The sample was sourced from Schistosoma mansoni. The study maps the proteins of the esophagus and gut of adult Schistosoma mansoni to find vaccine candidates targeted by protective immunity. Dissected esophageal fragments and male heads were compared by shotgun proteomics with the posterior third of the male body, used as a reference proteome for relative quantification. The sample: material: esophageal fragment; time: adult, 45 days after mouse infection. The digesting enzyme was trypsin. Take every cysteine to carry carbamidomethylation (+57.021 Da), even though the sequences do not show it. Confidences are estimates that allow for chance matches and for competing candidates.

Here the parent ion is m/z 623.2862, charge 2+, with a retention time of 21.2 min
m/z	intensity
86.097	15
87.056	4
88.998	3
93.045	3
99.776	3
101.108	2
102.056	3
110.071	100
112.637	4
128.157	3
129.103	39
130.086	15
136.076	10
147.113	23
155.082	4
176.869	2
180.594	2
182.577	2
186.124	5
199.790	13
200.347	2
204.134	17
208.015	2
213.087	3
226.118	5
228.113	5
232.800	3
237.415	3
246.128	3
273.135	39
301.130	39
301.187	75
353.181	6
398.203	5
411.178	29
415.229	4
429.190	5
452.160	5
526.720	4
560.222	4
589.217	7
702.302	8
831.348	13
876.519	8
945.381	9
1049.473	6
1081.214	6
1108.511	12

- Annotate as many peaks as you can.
  147.113: y1 +K, 204.134: y2 +G, 301.187: y3 +P, 415.229: y4 +N, 1108.511: y9, 301.130: b2 +HY, 429.190: b3 +Q, 589.217: b4 +C, 702.302: b5 +I, 831.348: b6 +E, 945.381: b7 +N, 129.103: y1-H2O, 130.086: y1-NH3, 186.124: y2-H2O, 398.203: y4-NH3, 411.178: b3-H2O, 273.135: a2, 155.082: internal PG, 452.160: internal YQC, 86.097: immonium L/I, 87.056: immonium N, 101.108: immonium K, 102.056: immonium E, 110.071: immonium H, 136.076: immonium Y

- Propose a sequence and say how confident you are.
  #1 HYQCIENPGK - 99%